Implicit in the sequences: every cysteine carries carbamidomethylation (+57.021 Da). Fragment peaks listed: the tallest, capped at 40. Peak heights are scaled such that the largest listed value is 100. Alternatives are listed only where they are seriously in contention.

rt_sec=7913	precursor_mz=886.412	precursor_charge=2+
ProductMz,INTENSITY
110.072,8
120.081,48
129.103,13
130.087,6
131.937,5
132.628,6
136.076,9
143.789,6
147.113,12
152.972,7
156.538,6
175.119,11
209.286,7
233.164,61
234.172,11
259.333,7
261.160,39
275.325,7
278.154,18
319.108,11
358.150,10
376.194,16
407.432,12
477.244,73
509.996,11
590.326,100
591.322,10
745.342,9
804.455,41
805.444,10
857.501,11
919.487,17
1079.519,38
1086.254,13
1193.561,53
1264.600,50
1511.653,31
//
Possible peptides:
1) LFSCANCDTILTNRS (almost certain)
Modifications: only the fixed ones; Protein match: Protein yippee-like 5 (YPEL5, P62699); Location: 14-28; Species: Homo sapiens
Peak labels: {"376.19": "y3", "477.24": "y4", "590.33": "y5", "804.46": "y7", "919.49": "y8", "1079.52": "y9", "1193.56": "y10", "1264.60": "y11", "1511.65": "y13", "261.16": "b2", "233.16": "a2", "319.11": "SCA internal", "120.08": "imm(F)"}

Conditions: The specimen is from Homo sapiens. Sample conditions: strain: HEK293T; material: cells; method: Q Exactive, data-dependent MS/MS. Fragmentation = HCD.